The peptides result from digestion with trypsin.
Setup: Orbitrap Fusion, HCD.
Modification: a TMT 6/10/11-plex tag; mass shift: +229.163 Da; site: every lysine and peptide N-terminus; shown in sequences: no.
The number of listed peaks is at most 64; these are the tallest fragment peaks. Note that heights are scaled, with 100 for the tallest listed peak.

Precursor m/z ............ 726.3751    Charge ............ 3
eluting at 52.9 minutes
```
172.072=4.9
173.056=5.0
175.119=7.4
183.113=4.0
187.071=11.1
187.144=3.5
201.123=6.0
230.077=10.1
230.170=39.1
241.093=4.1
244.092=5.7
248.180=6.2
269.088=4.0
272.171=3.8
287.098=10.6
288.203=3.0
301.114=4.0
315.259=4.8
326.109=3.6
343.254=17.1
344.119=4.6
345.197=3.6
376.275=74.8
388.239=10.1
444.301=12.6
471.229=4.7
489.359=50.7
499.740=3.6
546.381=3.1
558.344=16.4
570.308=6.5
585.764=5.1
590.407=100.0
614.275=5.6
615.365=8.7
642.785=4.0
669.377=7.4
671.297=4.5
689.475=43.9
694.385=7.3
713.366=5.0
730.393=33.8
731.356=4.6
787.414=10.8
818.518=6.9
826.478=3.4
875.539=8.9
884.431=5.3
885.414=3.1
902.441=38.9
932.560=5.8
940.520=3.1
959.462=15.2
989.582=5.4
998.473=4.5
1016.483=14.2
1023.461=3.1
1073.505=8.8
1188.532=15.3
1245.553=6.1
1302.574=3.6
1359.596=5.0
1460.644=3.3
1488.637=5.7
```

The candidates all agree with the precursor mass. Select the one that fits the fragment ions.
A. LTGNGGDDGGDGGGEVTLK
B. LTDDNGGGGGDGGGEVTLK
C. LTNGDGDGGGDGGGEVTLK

It is C, LTNGDGDGGGDGGGEVTLK.

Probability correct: 99%
Ions assigned:
* 590.41 = y(3)
* 376.28 = y(1)
* 489.36 = y(2)
* 689.48 = y(4)
* 230.17 = intact tag
* 902.44 = b(7)
* 730.39 = b(5)
* 343.25 = b(1)
* 558.34 = b(3)
* 1188.53 = b(11)
* 959.46 = b(8)
* 1016.48 = b(9)
* 444.30 = b(2)
* 187.07 = internal GE
* 787.41 = b(6)
* 287.10 = internal NGD
* 230.08 = internal GDG
* 875.54 = y(6)
* 1073.51 = b(10)
* 615.37 = b(4)
* 818.52 = y(5)
* 1245.55 = b(12)
* 201.12 = internal VT
* 932.56 = y(7)
* 1488.64 = b(15)
* 244.09 = internal GGE
* 989.58 = y(8)
* 884.43 = b(7)-18
* 173.06 = internal GD
* 713.37 = b(5)-17
* 1359.60 = b(14)
* 172.07 = internal NG
* 315.26 = a(1)
* 344.12 = internal NGDG
* 998.47 = b(9)-18
* 183.11 = internal VT-18
* 301.11 = internal GGGE
* 1302.57 = b(13)
* 1460.64 = a(15)
* 885.41 = b(7)-17